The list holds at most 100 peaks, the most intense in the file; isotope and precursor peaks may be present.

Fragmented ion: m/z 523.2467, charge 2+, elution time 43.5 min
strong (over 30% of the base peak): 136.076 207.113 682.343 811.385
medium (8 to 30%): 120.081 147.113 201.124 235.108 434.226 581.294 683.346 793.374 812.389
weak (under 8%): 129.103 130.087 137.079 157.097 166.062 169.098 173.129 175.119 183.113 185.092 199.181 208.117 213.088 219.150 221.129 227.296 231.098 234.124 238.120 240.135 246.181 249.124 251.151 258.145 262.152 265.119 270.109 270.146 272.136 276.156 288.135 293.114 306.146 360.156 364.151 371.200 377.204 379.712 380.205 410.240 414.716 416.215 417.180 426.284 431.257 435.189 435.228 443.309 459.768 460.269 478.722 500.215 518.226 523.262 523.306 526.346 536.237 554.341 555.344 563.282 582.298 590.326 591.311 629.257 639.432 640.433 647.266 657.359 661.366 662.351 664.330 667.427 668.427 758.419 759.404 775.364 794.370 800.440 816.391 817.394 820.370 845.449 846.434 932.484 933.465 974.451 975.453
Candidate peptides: {"AYETFGTEK": "99%"}
Mods: none; Bonds covered: 8 of 8
Ion assignments: immonium F at 120.081, y1-H2O at 129.103, y1-NH3 at 130.087, immonium Y at 136.076, immonium Y M+1 at 137.079, y1 at 147.113, a2 at 207.113, a2 M+1 at 208.117, int. ET-H2O at 213.088, int. TF-CO at 221.129, int. ET at 231.098, b2 at 235.108, int. TF at 249.124, y2-H2O at 258.145, int. YE-CO at 265.119, y2 at 276.156, int. TFG-H2O at 288.135, int. YE at 293.114, int. TFG at 306.146, b3 at 364.151, y3 at 377.204, y4-H2O at 416.215, y4 at 434.226, int. ETFG at 435.189, y4 M+1 at 435.228, y8-H2O^2+ at 478.722, y5-H2O at 563.282, y5 at 581.294, y5 M+1 at 582.298, y6-H2O at 664.330, y6 at 682.343, y6 M+1 at 683.346, y7-H2O at 793.374, y7 at 811.385, y7 M+1 at 812.389, y8 at 974.451, y8 M+1 at 975.453

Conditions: Sample origin: Arabidopsis thaliana. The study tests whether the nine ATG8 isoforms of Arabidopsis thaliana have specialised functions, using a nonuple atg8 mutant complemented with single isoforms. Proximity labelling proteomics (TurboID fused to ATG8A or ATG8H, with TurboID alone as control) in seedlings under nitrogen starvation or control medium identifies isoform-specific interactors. Conditions of this sample: strain: Col-0; material: seedlings, 7-day-old; extract: streptavidin pull-down of biotinylated proteins, on-bead trypsin digest. The digestion used trypsin. How were the spectra acquired? On Orbitrap Exploris 480, using HCD.